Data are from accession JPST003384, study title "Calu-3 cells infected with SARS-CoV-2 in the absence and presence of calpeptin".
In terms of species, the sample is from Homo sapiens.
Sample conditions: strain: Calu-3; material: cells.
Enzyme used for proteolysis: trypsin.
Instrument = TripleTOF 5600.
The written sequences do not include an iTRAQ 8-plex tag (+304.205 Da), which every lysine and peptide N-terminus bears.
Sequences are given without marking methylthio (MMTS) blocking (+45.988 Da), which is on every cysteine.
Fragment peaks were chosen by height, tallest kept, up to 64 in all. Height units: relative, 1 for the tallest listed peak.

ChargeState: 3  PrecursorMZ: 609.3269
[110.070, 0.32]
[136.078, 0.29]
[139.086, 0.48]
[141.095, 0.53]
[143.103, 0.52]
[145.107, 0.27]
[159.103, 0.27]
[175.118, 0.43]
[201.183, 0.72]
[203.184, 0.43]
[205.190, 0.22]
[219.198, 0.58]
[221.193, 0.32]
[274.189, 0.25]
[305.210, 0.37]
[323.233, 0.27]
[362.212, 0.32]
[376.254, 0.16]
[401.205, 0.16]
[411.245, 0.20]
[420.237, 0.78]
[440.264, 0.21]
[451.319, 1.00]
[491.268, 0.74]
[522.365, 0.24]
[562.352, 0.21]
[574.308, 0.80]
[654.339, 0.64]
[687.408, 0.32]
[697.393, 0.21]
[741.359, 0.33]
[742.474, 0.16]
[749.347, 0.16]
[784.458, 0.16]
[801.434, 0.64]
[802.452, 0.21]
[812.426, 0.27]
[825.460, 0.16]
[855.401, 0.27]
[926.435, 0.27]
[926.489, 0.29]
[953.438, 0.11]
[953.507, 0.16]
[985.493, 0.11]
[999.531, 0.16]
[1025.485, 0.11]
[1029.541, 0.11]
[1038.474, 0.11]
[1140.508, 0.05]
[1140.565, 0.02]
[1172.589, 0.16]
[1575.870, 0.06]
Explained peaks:
- y1, 175.118
- y2, 274.189
- y3, 411.245
- y4, 574.308
- y6, 801.434
- b1, 420.237
- b2, 491.268
- b3, 654.339
- b4, 741.359
- b6, 855.401
- b7, 926.435
- imm(H), 110.070
- imm(Y), 136.078
- tag ion, 305.210
Call: DAYSGGAVNLYHVR, probable
Monoisotopic mass: 1824.9426 Da
Error: +8.9 ppm
Intensity explained: 39%
Bonds covered: 11 of 13
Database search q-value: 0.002
From protein: Proteasome subunit beta type-5 (PSMB5, P28074)
Position in protein: 226-239
Species: Homo sapiens
Observed mass: 1824.959 Da
Residues the ladder does not order: N9-L10